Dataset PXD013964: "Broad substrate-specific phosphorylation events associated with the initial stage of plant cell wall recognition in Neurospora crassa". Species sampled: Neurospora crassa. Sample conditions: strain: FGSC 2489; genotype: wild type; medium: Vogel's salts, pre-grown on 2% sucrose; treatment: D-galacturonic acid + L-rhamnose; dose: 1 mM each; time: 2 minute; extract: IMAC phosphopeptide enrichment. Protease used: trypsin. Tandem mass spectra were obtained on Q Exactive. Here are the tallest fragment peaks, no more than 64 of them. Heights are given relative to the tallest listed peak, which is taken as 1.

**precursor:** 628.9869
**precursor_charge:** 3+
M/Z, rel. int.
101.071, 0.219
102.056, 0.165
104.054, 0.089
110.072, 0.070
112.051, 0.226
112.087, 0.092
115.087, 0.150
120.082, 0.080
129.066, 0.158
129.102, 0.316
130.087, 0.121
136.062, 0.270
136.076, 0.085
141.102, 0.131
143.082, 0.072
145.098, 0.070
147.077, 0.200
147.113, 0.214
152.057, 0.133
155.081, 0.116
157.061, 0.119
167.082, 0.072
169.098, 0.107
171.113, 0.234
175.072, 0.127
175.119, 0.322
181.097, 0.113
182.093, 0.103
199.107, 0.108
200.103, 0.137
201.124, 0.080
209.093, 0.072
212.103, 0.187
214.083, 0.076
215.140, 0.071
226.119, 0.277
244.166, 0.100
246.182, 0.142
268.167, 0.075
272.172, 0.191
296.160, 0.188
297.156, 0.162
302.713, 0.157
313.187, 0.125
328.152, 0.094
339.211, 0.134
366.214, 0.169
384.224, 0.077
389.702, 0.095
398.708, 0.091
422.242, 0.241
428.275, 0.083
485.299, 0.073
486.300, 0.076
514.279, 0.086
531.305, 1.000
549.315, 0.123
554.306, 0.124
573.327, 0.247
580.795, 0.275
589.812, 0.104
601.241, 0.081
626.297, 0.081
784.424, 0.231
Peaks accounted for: 147.113 -> y1 +K, 246.182 -> y2 +V, 573.327 -> y5 +PTE, 784.424 -> y7 +PN, 200.103 -> b2 +QA, 313.187 -> b3 +L, 384.224 -> b4 +A, 129.102 -> y1-H2O, 130.087 -> y1-NH3, 182.093 -> b2-H2O, 296.160 -> b3-NH3, 366.214 -> b4-H2O, 101.071 -> a1, 297.156 -> internal APQ, 328.152 -> internal PTE, 102.056 -> immonium E
Putative peptide: QALAPQLT[Phospho]PTPNPTEVK
Assignment confidence: likely, 75%
Other contenders: QALAPQLTPT[Phospho]PNPTEVK - unlikely, 15%
The doubt is over which residue is modified.
From protein: Mitotic spindle checkpoint component mad3 (NCU10043, V5IRN2); Position in protein: 47-63; Neutral mass: 1883.939 Da